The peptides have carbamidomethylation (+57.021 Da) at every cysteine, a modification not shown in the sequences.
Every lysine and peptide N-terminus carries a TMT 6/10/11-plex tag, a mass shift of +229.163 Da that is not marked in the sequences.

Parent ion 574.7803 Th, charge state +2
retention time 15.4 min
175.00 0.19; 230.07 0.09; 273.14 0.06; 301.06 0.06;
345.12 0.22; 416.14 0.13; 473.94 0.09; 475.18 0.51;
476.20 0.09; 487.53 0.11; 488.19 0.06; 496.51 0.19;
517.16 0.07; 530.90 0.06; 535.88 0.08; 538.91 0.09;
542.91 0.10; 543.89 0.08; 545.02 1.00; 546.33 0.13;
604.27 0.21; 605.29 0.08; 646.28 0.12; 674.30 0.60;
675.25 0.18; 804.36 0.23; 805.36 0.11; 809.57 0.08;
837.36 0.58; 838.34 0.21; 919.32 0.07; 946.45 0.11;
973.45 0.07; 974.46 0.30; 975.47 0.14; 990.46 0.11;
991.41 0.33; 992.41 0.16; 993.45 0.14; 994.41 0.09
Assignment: DAEEYHR
Confidence: secure
Alternatives: n/a
Modified residues: only the fixed ones
Error: -0.0 ppm
Cleavages seen: 6 of 6
Source protein: 40S ribosomal protein S6 (PCAL00307_LOCUS730, A0A7S3ZJK9)
Location: 205-211
Protein's organism: Pelagomonas calceolata
Measured neutral mass: 1147.546 Da
Order taken from the database: none
Identified fragments: 175.00 y1, 345.12 b1, 416.14 b2, 475.18 y3, 476.20 y3 M+1, 488.19 b6^2+, 517.16 a3, 604.27 y4, 605.29 y4 M+1, 646.28 a4, 674.30 b4, 675.25 b4 M+1, 804.36 y6, 805.36 y6 M+1, 837.36 b5, 838.34 b5 M+1, 946.45 a6, 974.46 b6, 975.47 b6 M+1

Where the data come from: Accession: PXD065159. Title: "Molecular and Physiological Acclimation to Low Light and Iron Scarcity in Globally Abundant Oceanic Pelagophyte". Sample from Pelagomonas calceolata. Recorded for this sample: strain: CCMP1756; material: cells; medium: Aquil synthetic seawater; mixed conditions: iron replete, deplete and resupply at high and low light, day and night, plus pooled reference; fraction: 3. The digest was prepared with trypsin. Instrument and fragmentation method: LTQ Orbitrap Velos, CID. The fragment scans are low resolution (about ±0.5 m/z).